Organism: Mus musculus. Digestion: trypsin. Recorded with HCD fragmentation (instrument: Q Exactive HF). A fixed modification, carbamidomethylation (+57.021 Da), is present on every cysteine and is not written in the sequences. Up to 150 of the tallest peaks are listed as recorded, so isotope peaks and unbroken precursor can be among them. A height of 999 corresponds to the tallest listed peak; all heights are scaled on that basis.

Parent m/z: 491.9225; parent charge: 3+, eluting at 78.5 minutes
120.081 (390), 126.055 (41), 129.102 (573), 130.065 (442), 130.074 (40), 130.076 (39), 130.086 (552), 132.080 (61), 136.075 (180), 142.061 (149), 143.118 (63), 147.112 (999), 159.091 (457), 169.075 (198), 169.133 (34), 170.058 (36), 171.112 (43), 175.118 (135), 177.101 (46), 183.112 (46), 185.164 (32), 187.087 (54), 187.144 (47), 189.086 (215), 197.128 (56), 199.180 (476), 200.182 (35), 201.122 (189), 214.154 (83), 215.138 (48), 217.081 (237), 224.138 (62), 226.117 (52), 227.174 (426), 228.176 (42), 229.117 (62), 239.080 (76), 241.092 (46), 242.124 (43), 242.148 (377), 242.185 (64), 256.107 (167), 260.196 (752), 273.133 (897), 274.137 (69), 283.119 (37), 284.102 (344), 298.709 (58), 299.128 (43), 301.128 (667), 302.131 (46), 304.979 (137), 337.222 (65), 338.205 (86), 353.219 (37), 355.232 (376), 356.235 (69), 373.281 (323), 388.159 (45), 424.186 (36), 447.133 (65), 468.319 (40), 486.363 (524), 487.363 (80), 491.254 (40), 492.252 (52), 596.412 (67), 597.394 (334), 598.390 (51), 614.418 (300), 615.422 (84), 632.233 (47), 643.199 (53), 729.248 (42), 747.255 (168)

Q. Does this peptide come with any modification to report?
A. No, none.

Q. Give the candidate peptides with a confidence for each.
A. NWSEDDLQLLIK
Estimated probability: 99%

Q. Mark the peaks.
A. y1 147.112; a2 273.133; y2 260.196; b2 301.128; y1-H2O 129.102; y1-NH3 130.086; y4 486.363; LL-CO internal 199.180; Imm-W 159.091; LL internal 227.174; LQ internal 242.148; LQL internal 355.232; b2-NH3 284.102; y5-NH3 597.394; y3 373.281; y5 614.418; SE internal 217.081; SE-CO internal 189.086; DL-CO internal 201.122; b6 747.255; y5 isotope 615.422; LQ-CO internal 214.154; y4 isotope 487.363; LQL internal isotope 356.235; a2 isotope 274.137; SEDD internal 447.133; y2-H2O 242.185; DL internal 229.117; y3^2+ 187.144; b5 632.233; b2 isotope 302.131; b3 388.159; b6-H2O 729.248; LL internal isotope 228.176; LQLL internal 468.319; b2-H2O 283.119; LL-CO internal isotope 200.182

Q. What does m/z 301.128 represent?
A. m/z 301.128 is b2: the first 2 residues (NW), charge 1+.

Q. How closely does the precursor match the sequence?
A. Since the calculated m/z is 491.9243, the error works out to -3.7 ppm.